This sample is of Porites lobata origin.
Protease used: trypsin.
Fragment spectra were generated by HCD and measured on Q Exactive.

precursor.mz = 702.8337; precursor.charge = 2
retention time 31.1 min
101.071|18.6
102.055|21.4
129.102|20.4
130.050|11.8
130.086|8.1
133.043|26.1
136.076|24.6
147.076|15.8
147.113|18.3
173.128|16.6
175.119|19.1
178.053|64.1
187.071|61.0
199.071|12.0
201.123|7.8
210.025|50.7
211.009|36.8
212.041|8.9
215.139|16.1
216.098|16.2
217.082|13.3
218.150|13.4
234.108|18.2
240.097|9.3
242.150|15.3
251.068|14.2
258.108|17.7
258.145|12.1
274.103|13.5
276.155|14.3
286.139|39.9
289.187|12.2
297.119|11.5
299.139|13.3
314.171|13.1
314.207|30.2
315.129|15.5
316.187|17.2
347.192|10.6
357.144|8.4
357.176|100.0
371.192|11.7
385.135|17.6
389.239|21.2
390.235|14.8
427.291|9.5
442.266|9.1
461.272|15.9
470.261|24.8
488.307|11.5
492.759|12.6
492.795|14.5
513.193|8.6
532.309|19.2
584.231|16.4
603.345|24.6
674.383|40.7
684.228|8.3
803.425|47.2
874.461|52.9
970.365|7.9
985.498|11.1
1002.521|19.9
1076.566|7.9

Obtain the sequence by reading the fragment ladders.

From precursor m/z 702.8337 and charge 2+, the neutral mass comes to 1403.653 Da.

y ions, from the C-terminus, starting at water plus a proton (19.018):
y1 147.113: +128.095 = K
y2 218.150: +71.037 = A
y3 289.187: +71.037 = A
y4 390.235: +101.048 = T
y5 461.272: +71.037 = A
y6 532.309: +71.037 = A
y7 603.345: +71.036 = A
y8 674.383: +71.038 = A
y9 803.425: +129.042 = E
y10 874.461: +71.036 = A
y11 1002.521: +128.060 = Q
What is left from the last y ion to MH+: 402.14 = a stretch of undetermined residues

Beginning at a proton (1.007), read the b ions from the N-terminus:
b2 217.082: +216.075 = possibly D + T, or E + S
b3 274.103: +57.021 = G

Between the cleavages of b 274.103 and y 1002.521, by the precursor mass: 129.04 = E

Together the steps give <gap 216.075>GEQAEAAAATAAK, with each open stretch written as its mass.

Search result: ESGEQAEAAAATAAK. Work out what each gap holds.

The gap of 216.075 is ES, calculated 216.075.
Peptide mass: 1403.653 Da (calculated).

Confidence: secure
Assignments:
147.113 → y1
218.150 → y2
289.187 → y3
390.235 → y4
461.272 → y5
532.309 → y6
603.345 → y7
674.383 → y8
803.425 → y9
874.461 → y10
1002.521 → y11
217.082 → b2
274.103 → b3
129.102 → y1-H2O
130.086 → y1-NH3
201.123 → y2-NH3
985.498 → y11-NH3
492.759 → y11-H2O²⁺
199.071 → b2-H2O
385.135 → b4-H2O
513.193 → b5-H2O
584.231 → b6-H2O
102.055 → a1
297.119 → int. GEQ-H2O
315.129 → int. GEQ
101.071 → Q immonium